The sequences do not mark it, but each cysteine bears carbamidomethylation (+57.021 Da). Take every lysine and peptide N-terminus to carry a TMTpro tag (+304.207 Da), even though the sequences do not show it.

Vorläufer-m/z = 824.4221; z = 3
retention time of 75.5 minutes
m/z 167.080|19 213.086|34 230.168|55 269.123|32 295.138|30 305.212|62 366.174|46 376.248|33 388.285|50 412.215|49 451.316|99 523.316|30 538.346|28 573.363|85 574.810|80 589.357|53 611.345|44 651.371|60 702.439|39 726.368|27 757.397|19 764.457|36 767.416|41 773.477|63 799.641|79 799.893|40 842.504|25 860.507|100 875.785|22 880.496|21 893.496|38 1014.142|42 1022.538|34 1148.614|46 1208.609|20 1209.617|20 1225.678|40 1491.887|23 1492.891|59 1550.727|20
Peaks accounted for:
269.12 int PGN
305.21 tag ion
451.32 y1
538.35 y2
574.81 y8(2+)
589.36 b3
702.44 b4
757.40 y12-H3PO4(2+)
767.42 y4
773.48 b5
842.50 b6-H2O
860.51 b6
880.50 y5
1148.61 y8
1225.68 b10-H3PO4
Leading candidate: NGILASPQS(+79.97)APGNLDNSK (confidence 0.95)
PTMs: phosphorylation on S9 | Elemental formula: C90[13C]14H174N25[15N]4O37P | Calculated monoisotopic mass: 2470.2714 Da | Precursor mass error: -10.9 ppm | Share of listed intensity explained: 43% | Bond coverage: 9 of 17 | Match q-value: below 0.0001

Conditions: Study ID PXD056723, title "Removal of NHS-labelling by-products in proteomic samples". Species in the dataset: Homo sapiens and Bos taurus. Sample conditions: strain: Expi293; material: cell line tryptic peptides; treatment: pooled quench conditions; extract: phosphopeptide enriched (Zr IMAC); pooled channels: Tris, hydroxylamine, methylamine quench. Peptides were produced with trypsin as the protease. Precursors were fragmented using HCD; instrument: Orbitrap Ascend.